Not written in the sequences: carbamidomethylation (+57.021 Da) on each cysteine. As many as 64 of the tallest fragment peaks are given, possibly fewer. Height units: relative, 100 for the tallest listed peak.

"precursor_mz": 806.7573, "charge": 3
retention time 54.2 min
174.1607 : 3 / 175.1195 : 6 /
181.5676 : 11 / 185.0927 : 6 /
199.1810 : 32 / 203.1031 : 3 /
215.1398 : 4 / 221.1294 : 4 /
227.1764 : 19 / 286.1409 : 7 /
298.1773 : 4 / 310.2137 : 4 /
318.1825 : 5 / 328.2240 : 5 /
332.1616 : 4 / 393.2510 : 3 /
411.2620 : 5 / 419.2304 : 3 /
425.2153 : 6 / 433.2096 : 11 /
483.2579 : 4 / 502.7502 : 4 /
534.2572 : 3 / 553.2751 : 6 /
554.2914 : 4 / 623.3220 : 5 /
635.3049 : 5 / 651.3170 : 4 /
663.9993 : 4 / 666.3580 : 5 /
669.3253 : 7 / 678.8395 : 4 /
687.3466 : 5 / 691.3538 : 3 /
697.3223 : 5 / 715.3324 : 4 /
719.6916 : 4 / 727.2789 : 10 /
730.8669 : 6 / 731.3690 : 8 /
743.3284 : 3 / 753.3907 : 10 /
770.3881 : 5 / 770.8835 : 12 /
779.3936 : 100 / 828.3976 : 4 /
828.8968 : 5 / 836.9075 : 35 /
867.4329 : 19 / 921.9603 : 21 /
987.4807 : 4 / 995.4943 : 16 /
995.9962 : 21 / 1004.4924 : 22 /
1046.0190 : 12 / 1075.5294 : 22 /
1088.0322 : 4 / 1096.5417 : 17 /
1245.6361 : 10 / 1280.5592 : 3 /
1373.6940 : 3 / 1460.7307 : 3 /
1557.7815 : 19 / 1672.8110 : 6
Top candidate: ILTTFK(ac)DPSQK(ac)AHNSLQSYR [strong]
Molecular formula: C107H168N30O34
Calculated mass: 2417.2339 Da
Precursor mass error: +6.7 ppm
Explained intensity: 87%
Protein match: NET1-associated nuclear protein 1 (NAN1, Q02931)
Protein positions: 153-172
Species: Saccharomyces cerevisiae
Measured neutral mass: 2417.250 Da
Residues whose order the peaks leave open: S18-Y19
Marked peaks:
174.1607 : 3 ? / 175.1195 : 6 y1 /
181.5676 : 11 ? / 185.0927 : 6 internal-PS /
199.1810 : 32 a2 / 203.1031 : 3 internal-TT /
215.1398 : 4 internal-LT / 221.1294 : 4 ? /
227.1764 : 19 b2 / 286.1409 : 7 internal-K(ac)D /
298.1773 : 4 ? / 310.2137 : 4 b3-H2O /
318.1825 : 5 internal-FK(ac) / 328.2240 : 5 b3 /
332.1616 : 4 ? / 393.2510 : 3 ? /
411.2620 : 5 b4-H2O / 419.2304 : 3 internal-TFK(ac) /
425.2153 : 6 y3 / 433.2096 : 11 internal-FK(ac)D /
483.2579 : 4 internal-PSQK(ac) / 502.7502 : 4 y8^2+ /
534.2572 : 3 internal-TFK(ac)D / 553.2751 : 6 y4 /
554.2914 : 4 internal-PSQK(ac)A / 623.3220 : 5 y10^2+ /
635.3049 : 5 ? / 651.3170 : 4 ? /
663.9993 : 4 ? / 666.3580 : 5 y5 /
669.3253 : 7 ? / 678.8395 : 4 y11-NH3^2+ /
687.3466 : 5 y11^2+ / 691.3538 : 3 internal-PSQK(ac)AH /
697.3223 : 5 ? / 715.3324 : 4 ? /
719.6916 : 4 ? / 727.2789 : 10 ? /
730.8669 : 6 y12^2+ / 731.3690 : 8 y18^3+ /
743.3284 : 3 ? / 753.3907 : 10 y6 /
770.3881 : 5 y13-H2O^2+ / 770.8835 : 12 y13-NH3^2+ /
779.3936 : 100 y13^2+ / 828.3976 : 4 y14-NH3^2+ /
828.8968 : 5 y14-NH3^2+ isotope / 836.9075 : 35 y14^2+ /
867.4329 : 19 y7 / 921.9603 : 21 y15^2+ /
987.4807 : 4 ? / 995.4943 : 16 y16^2+ /
995.9962 : 21 y16^2+ isotope / 1004.4924 : 22 y8 /
1046.0190 : 12 y17^2+ / 1075.5294 : 22 y9 /
1088.0322 : 4 y18-NH3^2+ / 1096.5417 : 17 y18^2+ /
1245.6361 : 10 y10 / 1280.5592 : 3 ? /
1373.6940 : 3 y11 / 1460.7307 : 3 y12 /
1557.7815 : 19 y13 / 1672.8110 : 6 y14

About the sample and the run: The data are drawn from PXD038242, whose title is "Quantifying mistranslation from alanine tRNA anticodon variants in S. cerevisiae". The analysed material came from Saccharomyces cerevisiae. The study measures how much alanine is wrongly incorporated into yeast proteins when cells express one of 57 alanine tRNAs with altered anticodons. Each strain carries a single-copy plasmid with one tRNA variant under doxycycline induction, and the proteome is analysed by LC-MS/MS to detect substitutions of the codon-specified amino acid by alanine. The sample: material: cells; medium: medium lacking leucine and uracil. Cleaved with trypsin. Peptides were fragmented with HCD and the spectra were recorded on Orbitrap Eclipse.